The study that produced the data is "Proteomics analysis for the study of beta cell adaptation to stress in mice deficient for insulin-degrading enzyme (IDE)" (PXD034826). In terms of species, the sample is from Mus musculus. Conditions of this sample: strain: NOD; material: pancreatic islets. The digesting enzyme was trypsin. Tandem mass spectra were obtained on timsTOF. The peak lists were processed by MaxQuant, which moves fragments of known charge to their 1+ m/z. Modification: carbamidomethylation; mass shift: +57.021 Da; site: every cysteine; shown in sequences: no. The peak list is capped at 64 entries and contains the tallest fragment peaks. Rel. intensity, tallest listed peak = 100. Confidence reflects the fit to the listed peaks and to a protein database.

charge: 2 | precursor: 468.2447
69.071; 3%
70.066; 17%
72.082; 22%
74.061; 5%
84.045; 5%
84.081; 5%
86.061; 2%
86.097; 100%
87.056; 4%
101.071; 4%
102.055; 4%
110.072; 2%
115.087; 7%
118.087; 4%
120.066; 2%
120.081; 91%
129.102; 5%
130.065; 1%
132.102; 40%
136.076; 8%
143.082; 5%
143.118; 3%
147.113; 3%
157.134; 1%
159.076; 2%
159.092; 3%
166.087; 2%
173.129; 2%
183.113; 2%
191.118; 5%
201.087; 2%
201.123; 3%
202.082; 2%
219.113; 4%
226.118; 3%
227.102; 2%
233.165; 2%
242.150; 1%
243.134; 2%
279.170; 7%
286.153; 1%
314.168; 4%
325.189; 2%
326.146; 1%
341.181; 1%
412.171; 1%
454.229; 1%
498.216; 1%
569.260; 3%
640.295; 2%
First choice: none found
Precursor neutral mass: 934.475 Da